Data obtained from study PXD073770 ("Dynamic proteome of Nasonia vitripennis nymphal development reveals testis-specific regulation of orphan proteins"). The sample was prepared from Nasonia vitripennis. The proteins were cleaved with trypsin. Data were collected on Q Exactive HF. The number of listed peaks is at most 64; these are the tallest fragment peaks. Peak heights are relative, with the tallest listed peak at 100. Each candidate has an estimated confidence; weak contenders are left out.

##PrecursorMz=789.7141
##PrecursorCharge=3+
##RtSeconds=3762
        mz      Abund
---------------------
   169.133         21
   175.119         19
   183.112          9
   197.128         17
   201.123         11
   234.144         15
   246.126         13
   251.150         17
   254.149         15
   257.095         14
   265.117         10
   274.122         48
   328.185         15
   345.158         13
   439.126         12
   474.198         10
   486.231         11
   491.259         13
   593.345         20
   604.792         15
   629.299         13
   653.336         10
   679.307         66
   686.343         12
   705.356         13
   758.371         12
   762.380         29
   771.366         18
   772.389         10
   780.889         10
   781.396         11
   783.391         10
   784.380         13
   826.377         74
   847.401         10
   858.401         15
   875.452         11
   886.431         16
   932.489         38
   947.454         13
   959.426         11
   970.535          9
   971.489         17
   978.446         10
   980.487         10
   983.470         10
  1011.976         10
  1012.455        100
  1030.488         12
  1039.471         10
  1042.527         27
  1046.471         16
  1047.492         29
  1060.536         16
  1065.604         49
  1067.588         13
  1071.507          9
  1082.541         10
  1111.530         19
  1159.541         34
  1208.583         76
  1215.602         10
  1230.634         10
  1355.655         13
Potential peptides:
1) LC(cam)AESIKNNEPVWFGC(cam)EVSK, 90%
Mods: carbamidomethylation on C2 and carbamidomethylation on C16 | Chemical formula: C103H159N27O33S2 | Calculated monoisotopic mass: 2366.1035 Da | Precursor error: +7.2 ppm | Matched intensity: 55% | Taxon: Nasonia vitripennis | Observed mass: 2366.120 Da
Assignments: 234.144 [y2] | 679.307 [y6] | 826.377 [y7] | 1012.455 [y8] | 1111.530 [y9] | 1208.583 [y10] | 604.792 [y10^2] | 847.401 [y14^2] | 947.454 [y16^2] | 1011.976 [y17^2] | 1047.492 [y18^2] | 274.122 [b2] | 345.158 [b3] | 474.198 [b4] | 1030.488 [b9] | 1159.541 [b10] | 1355.655 [b12] | 771.366 [b13^2] | 762.380 [b13-18^2] | 246.126 [a2] | 169.133 [internal PV-28] | 183.112 [internal SI-18] | 197.128 [internal PV] | 201.123 [internal SI] | 486.231 [internal KNNE]